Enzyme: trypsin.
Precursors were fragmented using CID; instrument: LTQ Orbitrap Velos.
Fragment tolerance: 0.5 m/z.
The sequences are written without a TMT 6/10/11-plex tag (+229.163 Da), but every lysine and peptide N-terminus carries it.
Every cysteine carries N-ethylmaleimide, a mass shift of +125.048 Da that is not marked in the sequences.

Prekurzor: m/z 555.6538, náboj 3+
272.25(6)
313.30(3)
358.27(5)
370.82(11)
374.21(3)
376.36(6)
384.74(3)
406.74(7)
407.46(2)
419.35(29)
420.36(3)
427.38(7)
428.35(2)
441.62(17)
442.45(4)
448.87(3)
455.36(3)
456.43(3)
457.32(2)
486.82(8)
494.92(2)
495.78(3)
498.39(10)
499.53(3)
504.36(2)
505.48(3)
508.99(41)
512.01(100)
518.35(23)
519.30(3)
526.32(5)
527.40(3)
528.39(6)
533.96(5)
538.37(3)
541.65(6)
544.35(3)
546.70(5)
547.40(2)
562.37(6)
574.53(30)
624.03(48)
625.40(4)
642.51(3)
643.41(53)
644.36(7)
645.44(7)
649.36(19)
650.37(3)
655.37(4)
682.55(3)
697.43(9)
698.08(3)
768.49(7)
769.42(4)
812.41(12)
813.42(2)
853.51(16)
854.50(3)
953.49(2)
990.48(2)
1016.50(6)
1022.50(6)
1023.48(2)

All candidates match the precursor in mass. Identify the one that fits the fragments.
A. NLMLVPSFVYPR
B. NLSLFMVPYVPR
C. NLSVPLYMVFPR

Option C.

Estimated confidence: very strong, 99%
Peak identities: 272.25 -> y2+, 419.35 -> y3+, 518.35 -> y4+, 649.36 -> y5+, 812.41 -> y6+, 406.74 -> y6++, 1022.50 -> y8+, 512.01 -> y8++, 457.32 -> b2+, 544.35 -> b3+, 643.41 -> b4+, 370.82 -> b5++, 853.51 -> b6+, 508.99 -> b7++, 574.53 -> b8++, 624.03 -> b9++, 697.43 -> b10++, 526.32 -> b3-H2O+, 625.40 -> b4-H2O+, 420.36 -> y3+ 13C, 519.30 -> y4+ 13C, 644.36 -> b4+ 13C, 650.37 -> y5+ 13C, 813.42 -> y6+ 13C, 854.50 -> b6+ 13C, 1023.48 -> y8+ 13C